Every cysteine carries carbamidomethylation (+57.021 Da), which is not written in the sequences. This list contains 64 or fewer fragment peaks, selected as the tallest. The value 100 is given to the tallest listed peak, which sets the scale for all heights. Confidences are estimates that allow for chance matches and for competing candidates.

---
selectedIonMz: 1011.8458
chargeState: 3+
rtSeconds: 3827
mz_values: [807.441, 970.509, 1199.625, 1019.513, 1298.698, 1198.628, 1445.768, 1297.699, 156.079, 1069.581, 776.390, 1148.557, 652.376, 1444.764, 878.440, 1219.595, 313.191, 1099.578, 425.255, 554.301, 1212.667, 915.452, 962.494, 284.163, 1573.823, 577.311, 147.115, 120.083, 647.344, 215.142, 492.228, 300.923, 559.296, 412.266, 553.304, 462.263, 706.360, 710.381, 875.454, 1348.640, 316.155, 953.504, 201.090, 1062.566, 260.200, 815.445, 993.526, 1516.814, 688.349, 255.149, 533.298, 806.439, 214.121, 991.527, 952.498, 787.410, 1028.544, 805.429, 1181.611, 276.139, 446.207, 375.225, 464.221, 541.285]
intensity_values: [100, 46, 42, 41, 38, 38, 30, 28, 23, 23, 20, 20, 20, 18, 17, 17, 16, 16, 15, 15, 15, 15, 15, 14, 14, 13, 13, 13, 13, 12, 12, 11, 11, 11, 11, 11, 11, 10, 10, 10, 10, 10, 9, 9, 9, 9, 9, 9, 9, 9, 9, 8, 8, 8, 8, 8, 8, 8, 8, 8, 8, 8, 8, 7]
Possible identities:
1. ISDIGESNVLALLSDSAEAEGSVENASDLK, probability 0.99
Modified residues: none | Molecular formula: C126H209N33O53 | Calculated mass: 3032.4673 Da | Mass error: +15.9 ppm | Share of listed intensity explained: 25% | Bonds covered: 18 of 29 | Source protein: Ribonuclease J (rnj, A0AAW9K6W0) | Location: 178-207 | Precursor neutral mass: 3032.516 Da
Peak assignments: y1 (147.115); y2 (260.200); b3 (316.155); y3 (375.225); y4 (462.263); y5 (533.298); y6 (647.344); y7 (776.390); y8 (875.454); b9 (915.452); y9 (962.494); y10 (1019.513); b10 (1028.544); b11 (1099.578); y11 (1148.557); b12 (1212.667); y12 (1219.595); y13 (1348.640)

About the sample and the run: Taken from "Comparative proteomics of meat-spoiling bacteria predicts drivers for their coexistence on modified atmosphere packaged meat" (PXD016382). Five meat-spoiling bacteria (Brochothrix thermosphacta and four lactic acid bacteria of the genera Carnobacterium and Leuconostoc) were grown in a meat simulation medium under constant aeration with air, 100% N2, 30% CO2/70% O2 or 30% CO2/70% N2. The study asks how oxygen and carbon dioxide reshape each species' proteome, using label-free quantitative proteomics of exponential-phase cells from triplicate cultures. Sample details: material: bacterial cells; medium: meat simulation medium; time: exponential growth phase. The enzyme used for digestion was trypsin. MS/MS on Q Exactive HF-X, fragmentation by HCD.